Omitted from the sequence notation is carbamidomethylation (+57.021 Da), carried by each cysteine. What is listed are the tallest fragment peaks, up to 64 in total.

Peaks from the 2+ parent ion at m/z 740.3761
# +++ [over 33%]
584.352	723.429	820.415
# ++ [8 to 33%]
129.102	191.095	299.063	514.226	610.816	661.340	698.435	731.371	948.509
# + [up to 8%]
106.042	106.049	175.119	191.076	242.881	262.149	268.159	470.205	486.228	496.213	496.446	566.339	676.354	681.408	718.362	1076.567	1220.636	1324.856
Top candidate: TGTGSGAKPSTASTTR
Match probability: 90%
Chemical formula: C58H102N20O25
Calculated mass: 1478.7325 Da
Share of listed intensity explained: 45%
Source protein: non-specific serine/threonine protein kinase (prkC3, A0ABY3Z494)
Location: 368-383
Taxon: Streptomyces rimosus
Order taken from the database: T1-G2, G4-S5, G6-A7, P9-T15
Ions assigned: 175.119: y1, 820.415: y8, 948.509: y9, 1076.567: y11, 1220.636: y13, 610.816: y13++, 661.340: y14++, 514.226: b7-H2O, 731.371: precursor-H2O++

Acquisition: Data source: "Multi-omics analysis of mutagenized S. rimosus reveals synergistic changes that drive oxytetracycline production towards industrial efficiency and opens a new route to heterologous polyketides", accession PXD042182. Species of origin: Streptomyces rimosus subsp. rimosus. The sample: material: cells. The digestion used trypsin. Analysis was carried out on Q Exactive HF. Fragments with a clear isotope pattern were recalculated as singly charged ions.